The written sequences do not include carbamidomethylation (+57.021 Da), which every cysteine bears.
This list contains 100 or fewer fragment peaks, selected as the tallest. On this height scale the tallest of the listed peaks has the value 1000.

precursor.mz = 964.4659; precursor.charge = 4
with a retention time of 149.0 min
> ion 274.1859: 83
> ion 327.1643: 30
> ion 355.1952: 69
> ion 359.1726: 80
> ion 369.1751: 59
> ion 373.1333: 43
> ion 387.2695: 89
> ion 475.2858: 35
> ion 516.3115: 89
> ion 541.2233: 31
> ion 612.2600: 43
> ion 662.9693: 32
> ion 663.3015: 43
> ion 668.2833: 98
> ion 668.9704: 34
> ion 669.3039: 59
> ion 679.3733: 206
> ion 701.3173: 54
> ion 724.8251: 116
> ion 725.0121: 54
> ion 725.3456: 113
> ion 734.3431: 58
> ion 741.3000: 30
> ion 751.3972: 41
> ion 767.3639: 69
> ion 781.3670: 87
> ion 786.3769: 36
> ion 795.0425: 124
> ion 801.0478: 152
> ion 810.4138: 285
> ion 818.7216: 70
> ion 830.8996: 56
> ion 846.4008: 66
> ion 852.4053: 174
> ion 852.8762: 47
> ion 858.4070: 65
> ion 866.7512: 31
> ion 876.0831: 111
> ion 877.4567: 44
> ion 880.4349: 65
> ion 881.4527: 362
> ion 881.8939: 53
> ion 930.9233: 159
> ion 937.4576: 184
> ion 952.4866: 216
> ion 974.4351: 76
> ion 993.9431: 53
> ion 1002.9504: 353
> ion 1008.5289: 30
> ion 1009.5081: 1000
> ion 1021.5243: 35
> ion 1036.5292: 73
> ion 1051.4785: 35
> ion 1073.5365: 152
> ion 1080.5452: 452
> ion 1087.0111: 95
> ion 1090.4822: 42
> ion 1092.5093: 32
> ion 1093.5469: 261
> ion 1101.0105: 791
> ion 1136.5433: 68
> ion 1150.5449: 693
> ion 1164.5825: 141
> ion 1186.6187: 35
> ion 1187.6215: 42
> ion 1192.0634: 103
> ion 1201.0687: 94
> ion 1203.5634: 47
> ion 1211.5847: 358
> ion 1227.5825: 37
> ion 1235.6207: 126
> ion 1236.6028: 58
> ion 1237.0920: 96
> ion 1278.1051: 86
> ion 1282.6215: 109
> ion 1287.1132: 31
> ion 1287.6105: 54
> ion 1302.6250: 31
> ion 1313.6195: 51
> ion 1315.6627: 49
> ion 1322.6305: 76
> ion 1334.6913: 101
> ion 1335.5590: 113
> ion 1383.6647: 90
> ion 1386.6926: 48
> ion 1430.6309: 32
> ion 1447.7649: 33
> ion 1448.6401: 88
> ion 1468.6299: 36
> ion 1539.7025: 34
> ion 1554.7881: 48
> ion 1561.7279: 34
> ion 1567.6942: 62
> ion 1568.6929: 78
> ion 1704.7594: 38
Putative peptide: IQDEDRESQFGYVHGVSGPVVTATAMAGAAMYELVR
Confidence: firm, 99%
PTMs: none
Theoretical neutral mass: 3853.8404 Da
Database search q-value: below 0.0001
From protein: H(+)-transporting two-sector ATPase (ATP6V1A, A0A671TRX5)
Location: 9-44
Order not fixed by the main ion series: I1-Y12, G15-V16
Fragment matches:
274.1859 → y2
373.1333 → int. QDE
387.2695 → y3
516.3115 → y4
668.9704 → b18^3
669.3039 → b18^3 iso1
679.3733 → y5
701.3173 → b19^3
734.3431 → b20^3
767.3639 → b21^3
801.0478 → b22^3
810.4138 → y6
852.8762 → b14^2
858.4070 → b24^3
881.4527 → y7
930.9233 → b16^2
952.4866 → y8
974.4351 → b17^2
993.9431 → b18-H2O^2
1002.9504 → b18^2
1009.5081 → y9
1051.4785 → b19^2
1080.5452 → y10
1101.0105 → b20^2
1150.5449 → b21^2
1192.0634 → b22-H2O^2
1201.0687 → b22^2
1211.5847 → y11
1227.5825 → b35^3
1278.1051 → b24-H2O^2
1282.6215 → y12
1287.1132 → b24^2
1287.6105 → b24^2 iso1
1313.6195 → b25-H2O^2
1322.6305 → b25^2
1383.6647 → y13
1468.6299 → b12
1539.7025 → a13
1567.6942 → b13
1568.6929 → b13 iso1
1704.7594 → b14

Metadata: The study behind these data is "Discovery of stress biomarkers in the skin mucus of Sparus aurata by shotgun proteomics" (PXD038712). The sample was obtained from Sparus aurata. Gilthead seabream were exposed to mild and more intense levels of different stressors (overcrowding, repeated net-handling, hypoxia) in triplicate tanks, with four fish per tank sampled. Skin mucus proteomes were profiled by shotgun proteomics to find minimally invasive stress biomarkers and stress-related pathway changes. The digesting enzyme was trypsin. The mass spectrometer used for acquisition was Q Exactive.